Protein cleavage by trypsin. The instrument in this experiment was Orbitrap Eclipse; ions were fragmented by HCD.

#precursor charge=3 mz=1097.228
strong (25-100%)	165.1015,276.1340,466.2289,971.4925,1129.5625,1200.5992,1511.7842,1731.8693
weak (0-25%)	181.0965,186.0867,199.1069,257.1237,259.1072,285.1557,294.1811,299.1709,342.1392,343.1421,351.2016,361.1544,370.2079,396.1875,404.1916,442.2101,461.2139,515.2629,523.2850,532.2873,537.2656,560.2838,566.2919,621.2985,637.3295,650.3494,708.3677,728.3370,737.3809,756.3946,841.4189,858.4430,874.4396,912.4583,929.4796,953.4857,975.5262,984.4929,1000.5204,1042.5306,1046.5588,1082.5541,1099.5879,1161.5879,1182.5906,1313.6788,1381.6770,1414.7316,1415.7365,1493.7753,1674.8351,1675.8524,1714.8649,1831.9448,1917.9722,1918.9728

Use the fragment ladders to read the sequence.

A neutral mass of 3288.662 Da follows from the precursor at m/z 1097.228 with charge 3+.

y ladder as read from the C-terminus, with water plus a proton (19.018) as the base:
y2 294.1811: +275.1633 = a gap that could be F + K
y3 351.2016: +57.0205 = G
y4 466.2289: +115.0273 = maybe D
y5 537.2656: +71.0367 = A
y6 650.3494: +113.0838 = L/I
y7 737.3809: +87.0315 = S
y8 874.4396: +137.0587 = H
y9 971.4925: +97.0529 = P
y10 1042.5306: +71.0381 = A
y11 1129.5625: +87.0319 = S
y12 1200.5992: +71.0367 = A
y13 1313.6788: +113.0796 = L/I
y14 1414.7316: +101.0528 = T
y15 1511.7842: +97.0526 = P
y16 1674.8351: +163.0509 = Y
y17 1731.8693: +57.0342 = G
y19 1917.9722: +186.1029 = a gap that could be S + V
Spacing between the final y ion and MH+: 1371.70 = an open gap

Beginning at a proton (1.007), read the b ions from the N-terminus:
b2 276.1340: +275.1267 = a gap that could be F + Q, or K + M(+15.99)
b3 404.1916: +128.0576 = Q
b4 461.2139: +57.0223 = G
b5 560.2838: +99.0699 = V
b(n) 858.4430: +298.1592 = an open gap
b(n) 929.4796: +71.0366 = A
b(n) 1000.5204: +71.0408 = A
b(n) 1099.5879: +99.0675 = V

Between the cleavages of b 1099.5879 and y 1917.9722, by the precursor mass: 273.12 = a gap that could be C(+57.02) + L/I, or S + W

Sequence with mass gaps: (275.1267 Da)QGV(298.1592 Da)AAV(273.12 Da)(186.1029 Da)GYPTLASAPHSLA(115.0273 Da)G(275.1633 Da). L is written for L/I.

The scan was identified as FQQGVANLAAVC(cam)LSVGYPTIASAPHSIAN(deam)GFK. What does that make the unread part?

The gap of 275.1267 is FQ, calculated 275.127.
The gap of 298.1592 is ANL, calculated 298.164.
The gap of 273.12 is C(cam)L, calculated 273.115.
The gap of 186.1029 is SV, calculated 186.100.
The gap of 115.0273 is N(deam), calculated 115.027.
The gap of 275.1633 is FK, calculated 275.163.
Calculated mass 3288.660 Da; observed 3288.662 Da.

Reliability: 0.99
Ion assignments:
181.0965,int PT-H2O
186.0867,int QG
199.1069,int PT
257.1237,int QQ
259.1072,b2-NH3
276.1340,b2
285.1557,int QGV
294.1811,y2
299.1709,int ANL
343.1421,int C(cam)LS-H2O
351.2016,y3
361.1544,int C(cam)LS
370.2079,int ANLA
404.1916,b3
461.2139,b4
466.2289,y4
532.2873,a5
537.2656,y5
560.2838,b5
621.2985,int PHSIAN(deam)
650.3494,y6
728.3370,b7-NH3
737.3809,y7
756.3946,y15++
841.4189,b8-NH3
858.4430,b8
874.4396,y8
912.4583,b9-NH3
929.4796,b9
953.4857,y9-H2O
971.4925,y9
1000.5204,b10
1042.5306,y10
1082.5541,b11-NH3
1099.5879,b11
1129.5625,y11
1182.5906,y12-H2O
1200.5992,y12
1313.6788,y13
1414.7316,y14
1415.7365,y14 13C
1493.7753,y15-H2O
1511.7842,y15
1674.8351,y16
1675.8524,y16 13C
1731.8693,y17
1917.9722,y19
1918.9728,y19 13C